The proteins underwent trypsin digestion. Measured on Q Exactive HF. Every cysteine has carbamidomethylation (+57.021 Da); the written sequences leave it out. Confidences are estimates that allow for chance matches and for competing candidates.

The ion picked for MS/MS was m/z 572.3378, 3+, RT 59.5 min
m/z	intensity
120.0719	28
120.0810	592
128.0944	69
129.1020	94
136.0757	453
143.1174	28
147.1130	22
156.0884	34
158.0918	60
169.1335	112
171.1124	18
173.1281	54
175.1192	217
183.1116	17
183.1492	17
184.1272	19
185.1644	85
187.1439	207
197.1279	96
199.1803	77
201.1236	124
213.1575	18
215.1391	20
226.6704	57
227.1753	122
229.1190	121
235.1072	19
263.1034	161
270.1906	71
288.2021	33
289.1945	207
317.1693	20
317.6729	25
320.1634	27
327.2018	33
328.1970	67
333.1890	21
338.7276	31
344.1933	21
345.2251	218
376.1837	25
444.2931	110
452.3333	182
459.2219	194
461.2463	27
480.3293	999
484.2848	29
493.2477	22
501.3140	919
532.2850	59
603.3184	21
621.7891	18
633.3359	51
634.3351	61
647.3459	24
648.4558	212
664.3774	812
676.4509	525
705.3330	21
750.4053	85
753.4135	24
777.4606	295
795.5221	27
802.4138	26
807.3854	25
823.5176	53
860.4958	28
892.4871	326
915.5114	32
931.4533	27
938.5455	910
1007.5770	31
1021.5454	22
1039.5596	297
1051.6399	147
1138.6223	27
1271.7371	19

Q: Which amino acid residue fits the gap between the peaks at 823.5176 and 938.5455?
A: They sit 115.0279 apart, and that matches aspartate (D) (residue mass 115.0269).

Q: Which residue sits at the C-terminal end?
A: Residue: arginine (R).

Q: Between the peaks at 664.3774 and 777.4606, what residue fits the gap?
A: That is a gap of 113.0832, so it matches leucine or isoleucine (L/I) (residue mass 113.0841).

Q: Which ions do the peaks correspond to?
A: 175.1192 = y(1) +R, 288.2021 = y(2) +L, 345.2251 = y(3) +G, 444.2931 = y(4) +V, 501.3140 = y(5) +G, 664.3774 = y(6) +Y, 777.4606 = y(7) +L, 892.4871 = y(8) +D, 1039.5596 = y(9) +F, 1138.6223 = y(10) +V, 270.1906 = b(2) +RI, 184.1272 = b(3)++ +P, 480.3293 = b(4) +I, 289.1945 = b(5)++ +P, 676.4509 = b(6) +V, 338.7276 = b(6)++, 823.5176 = b(7) +F, 938.5455 = b(8) +D, 1051.6399 = b(9) +L, 158.0918 = y(1)-NH3, 328.1970 = y(3)-NH3, 484.2848 = y(5)-NH3, 647.3459 = y(6)-NH3, 1021.5454 = y(9)-H2O, 452.3333 = a(4), 648.4558 = a(6), 795.5221 = a(7), 143.1174 = int GL-CO, 169.1335 = int PV-CO, 171.1124 = int GL, 197.1279 = int PV, 201.1236 = int DL-CO, 229.1190 = int DL, 235.1072 = int FD-CO, 263.1034 = int FD, 327.2018 = int GVGL, 376.1837 = int FDL, 459.2219 = int PVFD, 120.0810 = imm F, 136.0757 = imm Y

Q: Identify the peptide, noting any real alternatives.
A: RIPIPVFDLYGVGLR, 0.99

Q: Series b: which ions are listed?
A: b2, b3, b4, b5, b6, b7, b8 and b9.

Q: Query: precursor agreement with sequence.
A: The calculated m/z equals 572.3383; accordingly, the error equals -0.8 ppm.

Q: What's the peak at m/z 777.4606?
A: That's y(7) at m/z 777.4606, in other words the last 7 residues (LYGVGLR), charge 1+.